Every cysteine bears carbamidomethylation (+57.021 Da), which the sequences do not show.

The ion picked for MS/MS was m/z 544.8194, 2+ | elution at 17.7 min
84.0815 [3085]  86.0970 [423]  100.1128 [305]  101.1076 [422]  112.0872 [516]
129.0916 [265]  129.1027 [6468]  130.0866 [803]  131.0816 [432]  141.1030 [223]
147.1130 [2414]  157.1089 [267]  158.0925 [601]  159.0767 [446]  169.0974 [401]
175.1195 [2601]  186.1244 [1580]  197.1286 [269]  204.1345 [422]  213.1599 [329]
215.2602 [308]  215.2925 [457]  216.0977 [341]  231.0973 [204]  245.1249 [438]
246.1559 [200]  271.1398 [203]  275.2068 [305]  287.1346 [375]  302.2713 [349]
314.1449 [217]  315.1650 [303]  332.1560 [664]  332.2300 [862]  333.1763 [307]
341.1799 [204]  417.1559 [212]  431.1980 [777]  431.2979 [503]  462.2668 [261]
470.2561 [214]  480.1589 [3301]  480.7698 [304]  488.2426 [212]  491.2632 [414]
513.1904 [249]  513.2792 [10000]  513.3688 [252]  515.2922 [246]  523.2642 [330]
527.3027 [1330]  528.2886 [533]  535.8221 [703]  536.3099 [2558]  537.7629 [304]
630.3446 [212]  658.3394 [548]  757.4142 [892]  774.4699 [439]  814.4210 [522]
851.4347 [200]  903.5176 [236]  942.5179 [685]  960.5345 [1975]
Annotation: y1-H2O = 129.1027 | immonium K-NH3 = 84.0815 | p-NH3^2 = 536.3099 | y1 = 147.1130 | y9 = 960.5345 | b2 = 186.1244 | b7 = 757.4142 | y3 = 332.2300 | y1-NH3 = 130.0866 | p-H2O^2 = 535.8221 | b9 = 942.5179 | b6 = 658.3394 | b8 = 814.4210 | y4 = 431.2979 | y7 = 774.4699 | immonium L/I = 86.0970 | a1 = 101.1076 | b2-NH3 = 169.0974 | y2 = 275.2068 | y9^2 = 480.7698 | b3 = 315.1650 | y8 = 903.5176 | a6 = 630.3446
Ranked matches:
1. KGETEIVGKK	confident
Calculated mass: 1087.6237 Da
Error: +0.5 ppm
Matched intensity: 47%
Protein: 60S ribosomal protein L10A (Esi_0005_0219, D8LNU8)
Residues whose order the peaks leave open: T4-I6

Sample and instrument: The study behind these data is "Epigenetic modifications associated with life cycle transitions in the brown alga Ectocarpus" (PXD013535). The sample was prepared from Ectocarpus siliculosus. Experimental condition: strain: Ec32; material: histones from isolated nuclei; extract: acid-extracted histones, SDS-PAGE gel band, protease digest. Peptides were generated by digestion with trypsin. Fragment spectra were generated by HCD and measured on Q Exactive HF-X.